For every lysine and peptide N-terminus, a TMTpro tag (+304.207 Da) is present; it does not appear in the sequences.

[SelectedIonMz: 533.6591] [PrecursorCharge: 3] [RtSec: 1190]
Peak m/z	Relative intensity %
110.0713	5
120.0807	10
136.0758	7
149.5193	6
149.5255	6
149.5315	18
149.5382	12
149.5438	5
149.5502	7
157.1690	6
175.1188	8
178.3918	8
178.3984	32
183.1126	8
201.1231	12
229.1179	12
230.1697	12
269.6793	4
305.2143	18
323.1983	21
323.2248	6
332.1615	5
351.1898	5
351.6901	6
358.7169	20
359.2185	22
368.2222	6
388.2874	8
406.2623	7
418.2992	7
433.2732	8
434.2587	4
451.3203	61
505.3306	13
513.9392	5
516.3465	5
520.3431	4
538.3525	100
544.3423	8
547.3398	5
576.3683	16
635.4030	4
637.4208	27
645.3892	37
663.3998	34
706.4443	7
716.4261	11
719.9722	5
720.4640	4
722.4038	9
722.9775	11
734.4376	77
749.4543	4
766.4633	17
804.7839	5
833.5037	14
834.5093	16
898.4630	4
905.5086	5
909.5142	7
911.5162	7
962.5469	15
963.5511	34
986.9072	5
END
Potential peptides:
* TVASAVEVSK, confident, 99%
Intensity explained: 56%
Cleavages seen: 9 of 9
Peak assignments: 538.3525 y2; 734.4376 b5; 451.3203 y1; 645.3892 b4-18; 663.3998 b4; 637.4208 y3; 305.2143 intact tag; 766.4633 y4; 576.3683 b3; 962.5469 b7; 833.5037 b6; 505.3306 b2; 229.1179 int VE; 201.1231 int VE-28; 716.4261 b5-18; 433.2732 y5^2+; 706.4443 a5; 406.2623 b1; 635.4030 a4; 520.3431 y2-18; 269.6793 y2^2+

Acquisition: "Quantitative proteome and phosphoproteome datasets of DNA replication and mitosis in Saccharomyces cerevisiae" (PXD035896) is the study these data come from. organism=Saccharomyces cerevisiae. The sample: strain: W303; material: cells; genotype: wild type; medium: YEPD (yeast extract, peptone, glucose); method: TMT isobaric labelling. The sample was digested using trypsin. Precursors were fragmented using HCD.